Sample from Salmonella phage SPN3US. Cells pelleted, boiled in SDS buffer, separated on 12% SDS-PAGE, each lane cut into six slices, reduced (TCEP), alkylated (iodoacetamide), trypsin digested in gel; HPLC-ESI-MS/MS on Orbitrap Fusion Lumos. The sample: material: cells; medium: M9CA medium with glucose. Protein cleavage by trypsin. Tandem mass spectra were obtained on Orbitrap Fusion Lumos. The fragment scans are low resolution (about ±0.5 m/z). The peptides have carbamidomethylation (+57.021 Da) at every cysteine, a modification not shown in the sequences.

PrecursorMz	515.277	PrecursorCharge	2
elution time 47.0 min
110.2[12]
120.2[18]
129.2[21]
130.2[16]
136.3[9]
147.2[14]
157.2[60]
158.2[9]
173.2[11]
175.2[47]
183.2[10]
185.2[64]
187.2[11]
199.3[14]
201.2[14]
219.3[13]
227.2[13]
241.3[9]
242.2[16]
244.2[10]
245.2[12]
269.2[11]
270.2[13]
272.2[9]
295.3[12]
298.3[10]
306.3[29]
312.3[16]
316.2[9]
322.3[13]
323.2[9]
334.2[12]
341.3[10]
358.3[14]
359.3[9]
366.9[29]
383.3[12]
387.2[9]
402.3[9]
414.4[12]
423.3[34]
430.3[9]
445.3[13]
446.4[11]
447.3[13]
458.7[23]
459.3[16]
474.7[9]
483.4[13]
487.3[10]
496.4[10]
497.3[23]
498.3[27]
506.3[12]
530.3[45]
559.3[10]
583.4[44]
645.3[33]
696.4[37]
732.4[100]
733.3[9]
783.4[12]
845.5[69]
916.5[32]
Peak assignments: 110.2 = immonium H, 120.2 = immonium F, 157.2 = a2, 175.2 = y1, 185.2 = b2, 270.2 = a3, 298.3 = b3, 322.3 = y2, 366.9 = y6^2+, 423.3 = y7^2+, 459.3 = y3, 506.3 = prec-18^2+, 530.3 = y4, 645.3 = y5, 732.4 = y6, 733.3 = y6 iso1, 845.5 = y7, 916.5 = y8
ID: LALSDAHFR
Estimated probability: 99%
PTMs: none; Calculated mass: 1028.5403 Da; Neutral mass: 1028.539 Da; Stretches of unproven order: none